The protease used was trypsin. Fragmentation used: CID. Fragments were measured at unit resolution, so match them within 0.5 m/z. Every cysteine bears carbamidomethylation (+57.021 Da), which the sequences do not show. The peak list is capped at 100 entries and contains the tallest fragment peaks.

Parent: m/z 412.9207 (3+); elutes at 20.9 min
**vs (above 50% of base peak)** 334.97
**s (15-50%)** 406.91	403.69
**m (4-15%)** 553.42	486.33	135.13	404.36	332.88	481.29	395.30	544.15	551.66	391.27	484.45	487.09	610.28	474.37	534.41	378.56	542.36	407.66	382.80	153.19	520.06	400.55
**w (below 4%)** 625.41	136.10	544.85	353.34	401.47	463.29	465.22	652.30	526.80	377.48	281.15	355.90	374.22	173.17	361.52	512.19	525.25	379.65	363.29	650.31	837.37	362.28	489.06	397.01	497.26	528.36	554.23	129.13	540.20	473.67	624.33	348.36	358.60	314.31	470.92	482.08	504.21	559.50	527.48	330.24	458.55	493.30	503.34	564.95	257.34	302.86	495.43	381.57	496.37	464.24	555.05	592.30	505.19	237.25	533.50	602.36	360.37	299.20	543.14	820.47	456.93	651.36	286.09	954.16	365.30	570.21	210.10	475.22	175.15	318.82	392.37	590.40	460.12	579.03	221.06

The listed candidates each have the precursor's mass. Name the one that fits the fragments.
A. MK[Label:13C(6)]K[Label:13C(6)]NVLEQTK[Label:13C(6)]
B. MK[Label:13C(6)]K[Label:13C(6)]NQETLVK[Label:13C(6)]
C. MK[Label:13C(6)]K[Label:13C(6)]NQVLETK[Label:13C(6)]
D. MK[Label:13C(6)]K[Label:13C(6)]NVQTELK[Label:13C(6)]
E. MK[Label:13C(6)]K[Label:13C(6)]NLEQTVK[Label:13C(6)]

E, MK[Label:13C(6)]K[Label:13C(6)]NLEQTVK[Label:13C(6)]. Matched b and y ions per candidate: 10 for A, 10 for B, 10 for C, 11 for D and 14 for E.

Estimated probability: 99%
Fragment assignments: 406.91 (precursor-H2O 3+), 553.42 (y9 2+), 486.33 (y8 2+ or a4), 135.13 (y1-H2O), 481.29 (y4), 610.28 (y5), 153.19 (y1)